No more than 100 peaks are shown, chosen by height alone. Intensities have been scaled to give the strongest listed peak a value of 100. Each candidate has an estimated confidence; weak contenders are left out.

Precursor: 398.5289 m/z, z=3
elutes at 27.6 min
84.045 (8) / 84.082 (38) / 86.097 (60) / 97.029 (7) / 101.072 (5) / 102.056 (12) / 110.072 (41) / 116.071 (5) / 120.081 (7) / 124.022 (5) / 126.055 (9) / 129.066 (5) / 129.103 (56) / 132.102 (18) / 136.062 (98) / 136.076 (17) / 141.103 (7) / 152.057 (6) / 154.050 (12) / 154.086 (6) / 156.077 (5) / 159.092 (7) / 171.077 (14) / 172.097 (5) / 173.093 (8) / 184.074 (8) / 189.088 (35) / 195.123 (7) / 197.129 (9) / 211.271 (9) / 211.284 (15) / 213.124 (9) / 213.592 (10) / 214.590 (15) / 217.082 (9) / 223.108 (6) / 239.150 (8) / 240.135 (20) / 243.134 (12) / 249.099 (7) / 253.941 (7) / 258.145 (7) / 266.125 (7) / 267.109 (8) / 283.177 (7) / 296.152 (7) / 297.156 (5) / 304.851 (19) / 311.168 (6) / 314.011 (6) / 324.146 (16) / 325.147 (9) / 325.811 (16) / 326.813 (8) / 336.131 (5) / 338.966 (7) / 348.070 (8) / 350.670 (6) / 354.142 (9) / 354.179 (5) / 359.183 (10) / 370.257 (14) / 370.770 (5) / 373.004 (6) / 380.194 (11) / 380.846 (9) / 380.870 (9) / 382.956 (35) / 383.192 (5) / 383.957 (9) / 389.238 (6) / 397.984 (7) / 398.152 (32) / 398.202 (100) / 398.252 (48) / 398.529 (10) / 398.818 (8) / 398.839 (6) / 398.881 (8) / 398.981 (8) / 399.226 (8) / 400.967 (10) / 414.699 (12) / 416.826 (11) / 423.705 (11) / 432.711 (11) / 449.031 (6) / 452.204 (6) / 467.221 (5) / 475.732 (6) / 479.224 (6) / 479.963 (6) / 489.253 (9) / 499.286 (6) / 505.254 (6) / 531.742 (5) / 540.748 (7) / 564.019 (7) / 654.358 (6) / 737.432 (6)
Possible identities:
* SEHWHQKEL (very strong, 99%)
Theoretical neutral mass: 1192.5625 Da
Explained intensity: 25%
Precursor neutral mass: 1192.565 Da
Order not shown by the fragments: S1-E2, H5-Q6
Assigned peaks:
m/z 132.10: y1
m/z 389.24: y3
m/z 195.12: y3++
m/z 654.36: y5
m/z 489.25: y7++
m/z 217.08: b2
m/z 354.14: b3
m/z 467.22: b7++
m/z 531.74: b8++
m/z 243.13: y2-H2O
m/z 499.29: y4-H2O
m/z 336.13: b3-H2O
m/z 189.09: a2
m/z 398.53: precursor+++
m/z 452.20: internal WHQ
m/z 84.05: immonium E-H2O
m/z 84.08: immonium K-NH3
m/z 86.10: immonium L/I
m/z 101.07: immonium Q
m/z 102.06: immonium E
m/z 110.07: immonium H
m/z 159.09: immonium W

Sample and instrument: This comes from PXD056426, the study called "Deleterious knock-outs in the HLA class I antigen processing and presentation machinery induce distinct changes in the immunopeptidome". The origin of the sample is Homo sapiens. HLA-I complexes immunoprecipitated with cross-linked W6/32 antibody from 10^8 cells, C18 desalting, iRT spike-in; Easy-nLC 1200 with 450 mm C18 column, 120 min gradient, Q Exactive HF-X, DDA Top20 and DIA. The sample: strain: HAP1; material: cultured cells; extract: HLA class I immunopeptides (W6/32 immunoprecipitation). Was there a digestion step? No, the peptides were measured without protease treatment. The fragmentation method was HCD.